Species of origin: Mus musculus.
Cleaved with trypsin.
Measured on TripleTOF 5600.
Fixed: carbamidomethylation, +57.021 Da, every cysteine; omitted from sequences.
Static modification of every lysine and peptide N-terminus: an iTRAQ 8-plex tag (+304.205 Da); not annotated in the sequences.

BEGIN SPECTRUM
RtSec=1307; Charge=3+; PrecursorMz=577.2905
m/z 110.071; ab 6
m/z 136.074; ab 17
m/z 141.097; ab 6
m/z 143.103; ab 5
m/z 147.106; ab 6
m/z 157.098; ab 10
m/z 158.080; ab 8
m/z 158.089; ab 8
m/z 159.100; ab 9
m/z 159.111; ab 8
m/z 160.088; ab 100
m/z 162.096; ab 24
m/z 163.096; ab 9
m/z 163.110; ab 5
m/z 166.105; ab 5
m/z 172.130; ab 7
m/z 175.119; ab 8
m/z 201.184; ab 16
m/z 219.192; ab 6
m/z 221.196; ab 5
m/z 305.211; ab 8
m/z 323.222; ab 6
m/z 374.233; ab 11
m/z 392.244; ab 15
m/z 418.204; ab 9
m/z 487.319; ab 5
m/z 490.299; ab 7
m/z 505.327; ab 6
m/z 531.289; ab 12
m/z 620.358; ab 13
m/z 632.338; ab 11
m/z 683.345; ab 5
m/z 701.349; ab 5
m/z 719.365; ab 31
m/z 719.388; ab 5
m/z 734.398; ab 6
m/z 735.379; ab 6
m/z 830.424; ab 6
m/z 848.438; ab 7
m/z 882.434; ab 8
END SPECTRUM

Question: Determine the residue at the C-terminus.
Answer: Arginine, written R.

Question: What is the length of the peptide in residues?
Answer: Number of residues: 12.

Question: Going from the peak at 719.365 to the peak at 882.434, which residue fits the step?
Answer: With a residue mass of 163.063, tyrosine (Y) matches the gap of 163.069.

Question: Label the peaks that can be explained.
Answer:
175.12,y1
418.20,y3
531.29,y4
632.34,y5
719.37,y6
882.43,y7
392.24,b1
505.33,b2
620.36,b3
734.40,b4
848.44,b5
701.35,y6-18
487.32,b2-18
830.42,b5-18
136.07,imm Y
305.21,intact tag

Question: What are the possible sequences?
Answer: SLDNNYSTLNER 99%